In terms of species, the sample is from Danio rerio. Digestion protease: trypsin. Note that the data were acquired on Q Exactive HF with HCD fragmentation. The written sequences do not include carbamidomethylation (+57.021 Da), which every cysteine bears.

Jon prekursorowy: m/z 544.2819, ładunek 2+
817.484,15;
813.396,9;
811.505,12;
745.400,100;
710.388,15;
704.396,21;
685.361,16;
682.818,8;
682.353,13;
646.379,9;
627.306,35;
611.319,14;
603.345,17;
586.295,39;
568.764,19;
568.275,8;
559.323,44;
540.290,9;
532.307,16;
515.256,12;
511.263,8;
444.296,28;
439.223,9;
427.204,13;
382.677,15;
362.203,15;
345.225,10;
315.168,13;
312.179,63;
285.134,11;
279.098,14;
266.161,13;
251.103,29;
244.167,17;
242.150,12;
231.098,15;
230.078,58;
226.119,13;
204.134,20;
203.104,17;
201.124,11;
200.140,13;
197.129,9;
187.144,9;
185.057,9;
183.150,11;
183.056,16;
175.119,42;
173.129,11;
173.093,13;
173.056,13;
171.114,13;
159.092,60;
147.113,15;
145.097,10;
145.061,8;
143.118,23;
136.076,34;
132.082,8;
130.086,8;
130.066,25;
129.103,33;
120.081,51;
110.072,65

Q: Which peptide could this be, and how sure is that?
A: DGGLWDVAVR
How sure: confident

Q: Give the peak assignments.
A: 145.061 a(2), 159.092 imm. W, 173.056 b(2), 175.119 y(1), 230.078 b(3), 345.225 y(3), 444.296 y(4), 559.323 y(5), 745.400 y(6)